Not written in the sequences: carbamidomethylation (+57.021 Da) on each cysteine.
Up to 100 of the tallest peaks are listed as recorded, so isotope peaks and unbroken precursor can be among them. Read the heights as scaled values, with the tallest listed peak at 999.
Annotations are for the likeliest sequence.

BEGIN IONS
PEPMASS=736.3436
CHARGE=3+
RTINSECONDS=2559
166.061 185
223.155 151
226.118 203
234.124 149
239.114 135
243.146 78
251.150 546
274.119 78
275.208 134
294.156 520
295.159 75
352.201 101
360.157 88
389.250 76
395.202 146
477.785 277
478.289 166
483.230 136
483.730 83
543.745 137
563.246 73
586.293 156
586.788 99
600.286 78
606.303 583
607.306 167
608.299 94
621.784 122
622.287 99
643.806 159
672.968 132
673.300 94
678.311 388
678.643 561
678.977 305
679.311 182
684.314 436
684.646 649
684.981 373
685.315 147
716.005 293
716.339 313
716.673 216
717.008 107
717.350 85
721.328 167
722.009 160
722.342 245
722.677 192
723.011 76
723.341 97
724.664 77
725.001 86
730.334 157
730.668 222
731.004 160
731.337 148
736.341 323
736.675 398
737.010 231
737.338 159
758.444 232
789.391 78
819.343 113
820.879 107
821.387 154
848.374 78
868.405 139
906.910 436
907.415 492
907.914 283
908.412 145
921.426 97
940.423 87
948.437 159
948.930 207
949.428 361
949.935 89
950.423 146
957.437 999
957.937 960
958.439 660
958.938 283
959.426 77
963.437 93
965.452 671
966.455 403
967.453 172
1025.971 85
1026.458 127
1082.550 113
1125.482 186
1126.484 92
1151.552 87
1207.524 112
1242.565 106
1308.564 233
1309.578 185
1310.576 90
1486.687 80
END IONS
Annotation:
| m/z | ion |
|---|---|
| 957.437 | y16²⁺ |
| 957.937 | y16²⁺ M+1 |
| 965.452 | y8 |
| 958.439 | y16²⁺ M+2 |
| 684.646 | y17³⁺ M+1 |
| 606.303 | y5 |
| 294.156 | b2 |
| 907.415 | y15²⁺ M+1 |
| 684.314 | y17³⁺ |
| 906.910 | y15²⁺ |
| 966.455 | y8 M+1 |
| 736.675 | precursor³⁺ M+1 |
| 684.981 | y17³⁺ M+2 |
| 949.428 | y16-NH3²⁺ M+1 |
| 736.341 | precursor³⁺ |
| 907.914 | y15²⁺ M+2 |
| 958.938 | y16²⁺ M+3 |
| 737.010 | precursor³⁺ M+2 |
| 730.668 | precursor-H2O³⁺ M+1 |
| 948.930 | y16-NH3²⁺ |
| 1125.482 | y9 |
| 967.453 | y8 M+2 |
| 721.328 | y6 |
| 607.306 | y5 M+1 |
| 731.004 | precursor-H2O³⁺ M+2 |
| 737.338 | precursor³⁺ M+3 |
| 730.334 | precursor-H2O³⁺ |
| 821.387 | y13²⁺ M+1 |
| 731.337 | precursor-H2O³⁺ M+3 |
| 685.315 | y17³⁺ M+3 |
| 395.202 | b3 |
| 908.412 | y15²⁺ M+3 |
| 868.405 | y7 |
| 483.230 | y8²⁺ |
| 275.208 | y2 |
| 621.784 | b10²⁺ |
| 1082.550 | b9 |
| 1207.524 | y10-NH3 |
| 820.879 | y13²⁺ |
| 1242.565 | b10 |
| 622.287 | b10²⁺ M+1 |
| 1126.484 | y9 M+1 |
| 949.935 | y16-NH3²⁺ M+2 |
| 360.157 | internal PFD |
| 1025.971 | y17²⁺ |
| 483.730 | y8²⁺ M+1 |
| 1486.687 | b12 |
| 389.250 | y3 |
| 295.159 | b2 M+1 |
| 563.246 | y9²⁺ |
Rank 1: (carb)-IHTGDRPYVCPFDGCNKK [firm, 99%]
Modifications: carbamylation on the N-terminus | Molecular formula: C94H143N29O29S2 | Calculated monoisotopic mass: 2206.0048 Da | Share of listed intensity explained: 61% | Cleavages seen: 11 of 17 | Residues the ladder does not order: G4-D5, R6-V9, G14-C15

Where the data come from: Sample: Homo sapiens. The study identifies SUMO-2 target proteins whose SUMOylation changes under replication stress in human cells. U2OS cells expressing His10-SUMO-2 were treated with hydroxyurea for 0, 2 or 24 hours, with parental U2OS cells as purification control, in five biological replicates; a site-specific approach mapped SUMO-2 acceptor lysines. The digesting enzyme was trypsin. Fragmentation | HCD.